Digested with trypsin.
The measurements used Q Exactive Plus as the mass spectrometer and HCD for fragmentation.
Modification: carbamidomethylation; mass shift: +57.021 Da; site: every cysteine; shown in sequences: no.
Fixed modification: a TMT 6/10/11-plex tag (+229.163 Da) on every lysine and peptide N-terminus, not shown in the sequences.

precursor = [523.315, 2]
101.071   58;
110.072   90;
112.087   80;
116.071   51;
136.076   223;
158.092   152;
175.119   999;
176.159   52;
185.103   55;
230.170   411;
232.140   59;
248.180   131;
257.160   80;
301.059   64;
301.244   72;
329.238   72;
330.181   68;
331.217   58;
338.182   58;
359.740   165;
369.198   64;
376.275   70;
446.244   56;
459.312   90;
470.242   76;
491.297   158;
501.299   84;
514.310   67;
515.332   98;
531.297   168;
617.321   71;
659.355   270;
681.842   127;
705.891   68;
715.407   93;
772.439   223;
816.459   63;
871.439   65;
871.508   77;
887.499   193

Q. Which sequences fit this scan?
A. TAEQLVR, probability 0.99

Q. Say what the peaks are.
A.
175.12 y1
515.33 y4
715.41 y6
331.22 b1
531.30 b3
659.36 b4
772.44 b5
871.51 b6
158.09 y1-17
257.16 y2-17
514.31 precursor-18^2
101.07 imm Q
112.09 imm R-17
230.17 cleaved tag

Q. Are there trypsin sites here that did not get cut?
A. The peptide contains none.

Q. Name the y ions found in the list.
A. y1, y4 and y6.

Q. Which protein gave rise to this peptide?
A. SnoaL-like domain-containing protein (E8L03_19715, A0ABX6NK71), residues 74 to 80; the same sequence is also encoded elsewhere (other genes: 1).